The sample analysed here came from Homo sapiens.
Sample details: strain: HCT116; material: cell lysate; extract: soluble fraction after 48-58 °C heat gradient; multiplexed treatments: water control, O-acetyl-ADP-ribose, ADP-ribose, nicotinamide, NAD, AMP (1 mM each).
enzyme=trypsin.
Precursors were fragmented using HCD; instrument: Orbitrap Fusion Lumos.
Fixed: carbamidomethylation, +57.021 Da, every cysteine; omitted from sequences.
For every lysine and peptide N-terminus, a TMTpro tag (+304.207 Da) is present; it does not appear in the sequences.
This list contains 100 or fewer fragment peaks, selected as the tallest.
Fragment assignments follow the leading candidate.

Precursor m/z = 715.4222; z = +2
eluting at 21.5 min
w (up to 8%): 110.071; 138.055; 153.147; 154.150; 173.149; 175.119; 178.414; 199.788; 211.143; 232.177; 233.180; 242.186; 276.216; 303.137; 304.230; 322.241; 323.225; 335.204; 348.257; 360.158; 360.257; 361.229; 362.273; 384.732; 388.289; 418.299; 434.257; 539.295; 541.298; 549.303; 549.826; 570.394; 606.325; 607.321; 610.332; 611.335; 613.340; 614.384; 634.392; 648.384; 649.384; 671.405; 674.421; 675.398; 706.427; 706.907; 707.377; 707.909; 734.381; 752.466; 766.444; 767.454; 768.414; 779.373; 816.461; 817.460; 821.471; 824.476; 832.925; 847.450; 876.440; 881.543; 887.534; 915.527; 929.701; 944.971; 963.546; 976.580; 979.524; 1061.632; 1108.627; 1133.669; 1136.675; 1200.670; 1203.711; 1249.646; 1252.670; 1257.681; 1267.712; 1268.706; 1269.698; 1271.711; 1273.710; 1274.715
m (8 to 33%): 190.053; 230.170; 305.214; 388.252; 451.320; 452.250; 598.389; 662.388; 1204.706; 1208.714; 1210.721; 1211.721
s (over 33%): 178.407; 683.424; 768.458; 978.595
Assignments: 683.424 = parent-CH4SO++, 768.458 = y4+, 978.595 = y6+, 452.250 = b1+, 598.389 = b3-CH4SO+, 451.320 = y1+, 662.388 = b3+, 305.214 = intact tag, 634.392 = a3+, 384.732 = y4++, 671.405 = y3+, 614.384 = y2+, 881.543 = y5+, 915.527 = b6-CH4SO+, 979.524 = b6+, 706.907 = parent-NH3++, 752.466 = b5-CH4SO+, 549.303 = b2+, 816.461 = b5+
Suggested sequence: M[Oxidation]PLPGYK [0.99]
Protein: Plastin-3 (PLS3, P13797)
Position in protein: 46-52
Species: Homo sapiens
Order taken from the database: none